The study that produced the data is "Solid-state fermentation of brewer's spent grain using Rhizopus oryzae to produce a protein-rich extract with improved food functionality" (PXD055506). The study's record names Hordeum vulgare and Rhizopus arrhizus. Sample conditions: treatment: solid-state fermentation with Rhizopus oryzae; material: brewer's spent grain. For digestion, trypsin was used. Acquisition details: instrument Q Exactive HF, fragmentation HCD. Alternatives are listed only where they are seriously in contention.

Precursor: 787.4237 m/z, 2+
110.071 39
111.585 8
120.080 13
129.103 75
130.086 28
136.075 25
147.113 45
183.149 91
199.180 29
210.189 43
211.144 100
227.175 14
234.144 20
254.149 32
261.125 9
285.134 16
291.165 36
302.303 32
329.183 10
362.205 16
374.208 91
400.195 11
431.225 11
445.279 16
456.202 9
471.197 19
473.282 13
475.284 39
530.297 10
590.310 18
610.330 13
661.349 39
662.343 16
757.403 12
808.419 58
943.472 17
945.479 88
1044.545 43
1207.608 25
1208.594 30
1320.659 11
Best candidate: GVPLYVHFADLAGSK [firm]
Mods: none
Elemental formula: C74H112N18O20
Share of listed intensity explained: 80%
Bonds covered: 12 of 14
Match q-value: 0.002
Ions assigned: 147.113: y1 +K; 234.144: y2 +S; 291.165: y3 +G; 362.205: y4 +A; 475.284: y5 +L; 590.310: y6 +D; 661.349: y7 +A; 808.419: y8 +F; 945.479: y9 +H; 1044.545: y10 +V; 1207.608: y11 +Y; 254.149: b3 +GVP; 530.297: b5 +LY; 130.086: y1-NH3; 129.103: a2; 183.149: int PL-CO; 211.144: int PL; 285.134: int HF; 329.183: int LAGS; 374.208: int PLY; 400.195: int YVH; 471.197: int HFAD; 610.330: int PLYVH; 757.403: int PLYVHF; 110.071: imm(H); 120.080: imm(F); 136.075: imm(Y)